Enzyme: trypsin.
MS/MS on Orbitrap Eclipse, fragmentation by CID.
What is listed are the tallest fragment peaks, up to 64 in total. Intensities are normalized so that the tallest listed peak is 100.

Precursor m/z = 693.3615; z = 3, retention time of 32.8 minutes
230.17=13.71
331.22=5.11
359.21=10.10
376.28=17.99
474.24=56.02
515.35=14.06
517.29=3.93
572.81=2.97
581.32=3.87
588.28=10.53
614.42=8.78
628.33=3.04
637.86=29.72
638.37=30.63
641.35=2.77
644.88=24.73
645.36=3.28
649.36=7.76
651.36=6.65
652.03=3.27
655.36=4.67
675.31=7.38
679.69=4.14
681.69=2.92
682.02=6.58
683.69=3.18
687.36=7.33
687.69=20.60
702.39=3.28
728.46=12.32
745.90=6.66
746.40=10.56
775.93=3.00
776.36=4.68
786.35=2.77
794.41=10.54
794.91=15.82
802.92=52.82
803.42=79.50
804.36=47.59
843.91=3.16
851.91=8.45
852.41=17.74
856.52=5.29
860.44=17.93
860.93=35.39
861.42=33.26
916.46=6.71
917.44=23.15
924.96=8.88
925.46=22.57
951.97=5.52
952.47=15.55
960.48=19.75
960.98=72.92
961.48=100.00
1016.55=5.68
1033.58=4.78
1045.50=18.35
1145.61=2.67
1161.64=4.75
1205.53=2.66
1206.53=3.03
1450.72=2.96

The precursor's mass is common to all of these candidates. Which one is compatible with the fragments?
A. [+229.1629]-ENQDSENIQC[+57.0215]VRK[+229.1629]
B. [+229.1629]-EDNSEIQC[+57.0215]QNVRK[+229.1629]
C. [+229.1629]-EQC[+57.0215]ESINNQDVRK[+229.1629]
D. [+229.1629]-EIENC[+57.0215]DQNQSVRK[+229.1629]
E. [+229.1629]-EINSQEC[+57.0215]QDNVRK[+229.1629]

B, sequence [+229.1629]-EDNSEIQC[+57.0215]QNVRK[+229.1629]. Matched b and y ion counts: 6 for A, 19 for B, 4 for C, 4 for D and 4 for E.

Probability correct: 99%
Labelled peaks: 230.17 cleaved tag | 331.22 a1 | 359.21 b1 | 376.28 y1 | 474.24 b2 | 515.35 y2-NH3 | 517.29 y6^2+ | 572.81 y7-NH3^2+ | 581.32 y7^2+ | 588.28 b3 | 614.42 y3-NH3 | 637.86 y8^2+ | 638.37 y8^2+ isotope | 675.31 b4 | 687.36 prec-H2O^3+ | 687.69 prec-NH3^3+ | 702.39 y9^2+ | 728.46 y4-NH3 | 745.90 y10^2+ | 746.40 y10^2+ isotope | 776.36 a5 | 786.35 b5-H2O | 794.41 y11-NH3^2+ | 794.91 y11-NH3^2+ isotope | 802.92 y11^2+ | 803.42 y11^2+ isotope | 804.36 b5 | 851.91 b12^2+ | 856.52 y5-NH3 | 860.44 y12^2+ | 917.44 b6 | 1016.55 y6-NH3 | 1033.58 y6 | 1045.50 b7 | 1161.64 y7 | 1205.53 b8 | 1206.53 b8 isotope